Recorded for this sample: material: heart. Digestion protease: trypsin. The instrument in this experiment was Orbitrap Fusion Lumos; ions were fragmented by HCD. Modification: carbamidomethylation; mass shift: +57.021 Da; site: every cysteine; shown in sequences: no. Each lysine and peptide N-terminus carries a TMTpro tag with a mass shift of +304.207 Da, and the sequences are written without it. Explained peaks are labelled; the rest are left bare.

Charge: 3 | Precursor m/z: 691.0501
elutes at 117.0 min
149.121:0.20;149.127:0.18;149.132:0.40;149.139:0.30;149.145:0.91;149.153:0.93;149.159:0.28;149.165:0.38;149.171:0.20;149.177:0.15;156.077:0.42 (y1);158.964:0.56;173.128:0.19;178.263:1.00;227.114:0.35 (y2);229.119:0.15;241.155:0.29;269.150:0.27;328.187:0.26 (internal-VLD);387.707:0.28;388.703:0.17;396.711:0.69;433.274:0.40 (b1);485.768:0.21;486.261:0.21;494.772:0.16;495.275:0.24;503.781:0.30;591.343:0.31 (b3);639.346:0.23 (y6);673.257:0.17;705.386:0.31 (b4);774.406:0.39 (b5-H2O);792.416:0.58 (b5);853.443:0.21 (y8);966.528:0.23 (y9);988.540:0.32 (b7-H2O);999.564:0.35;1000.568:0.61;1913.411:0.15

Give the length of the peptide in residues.
Its length is 17 residues.

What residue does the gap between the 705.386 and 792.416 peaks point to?
Delta = 87.030; match: serine (S) (residue mass 87.032).

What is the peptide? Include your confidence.
QTGNSLTVLDVLEGLAH
Certainty: 99%

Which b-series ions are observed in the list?
b1, b3, b4 and b5.

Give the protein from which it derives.
von Willebrand factor A domain-containing protein 8 (Vwa8, Q8CC88), residues 1244 to 1260.